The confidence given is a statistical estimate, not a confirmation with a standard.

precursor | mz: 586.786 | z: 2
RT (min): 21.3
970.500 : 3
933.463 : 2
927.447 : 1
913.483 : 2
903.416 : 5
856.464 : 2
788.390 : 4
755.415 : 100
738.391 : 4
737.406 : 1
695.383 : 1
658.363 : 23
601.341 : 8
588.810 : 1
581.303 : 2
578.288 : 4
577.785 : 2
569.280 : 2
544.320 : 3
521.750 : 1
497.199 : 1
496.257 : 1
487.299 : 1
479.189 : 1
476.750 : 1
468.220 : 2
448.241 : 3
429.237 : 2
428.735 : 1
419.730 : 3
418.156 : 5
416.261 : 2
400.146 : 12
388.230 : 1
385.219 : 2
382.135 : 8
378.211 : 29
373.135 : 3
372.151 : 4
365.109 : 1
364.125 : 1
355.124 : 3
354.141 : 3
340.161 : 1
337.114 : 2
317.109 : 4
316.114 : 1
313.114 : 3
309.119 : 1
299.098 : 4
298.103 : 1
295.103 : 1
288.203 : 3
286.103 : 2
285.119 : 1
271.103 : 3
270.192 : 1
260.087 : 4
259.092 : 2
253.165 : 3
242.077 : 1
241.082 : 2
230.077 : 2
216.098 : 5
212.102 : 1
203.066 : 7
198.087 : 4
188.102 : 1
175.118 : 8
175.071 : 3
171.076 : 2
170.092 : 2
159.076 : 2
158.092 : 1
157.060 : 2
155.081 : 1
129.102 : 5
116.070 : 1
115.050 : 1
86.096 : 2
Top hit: SDGGTPGGGAQIR
Probability correct: 0.99
Also possible: n/a
Monoisotopic mass: 1171.5582 Da | Cleavages seen: 11 of 12 | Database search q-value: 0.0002
Peak assignments:
  86.096 immonium L/I
  115.050 internal GG
  155.081 internal PG
  158.092 y1-NH3
  159.076 internal GT
  175.071 a2
  175.118 y1
  198.087 internal GGT-H2O
  203.066 b2
  212.102 internal PGG
  216.098 internal GGT
  230.077 internal DGG
  242.077 b3-H2O
  260.087 b3
  270.192 y2-H2O
  288.203 y2
  299.098 b4-H2O
  317.109 b4
  340.161 internal PGGGA
  378.211 y8^2
  400.146 b5-H2O
  416.261 y3
  418.156 b5
  419.730 y9-H2O^2
  428.735 y9^2
  429.237 y9^2 M+1
  448.241 y10-H2O^2
  468.220 internal PGGGAQ
  476.750 y11-H2O^2
  487.299 y4
  497.199 b6-H2O
  544.320 y5
  577.785 precursor-H2O^2
  601.341 y6
  658.363 y7
  738.391 y8-NH3
  755.415 y8
  856.464 y9
  913.483 y10
  970.500 y11

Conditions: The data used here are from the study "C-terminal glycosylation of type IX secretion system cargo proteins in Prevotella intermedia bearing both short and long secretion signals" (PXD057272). This sample is of Prevotella intermedia ATCC 25611 = DSM 20706 origin. Sample details: strain: ATCC 25611; medium: brain-heart infusion and tryptic soy broth with hemin, vitamin K and cysteine; time: 24 h growth. Digestion protease: trypsin. Which instrument? Orbitrap Fusion Lumos.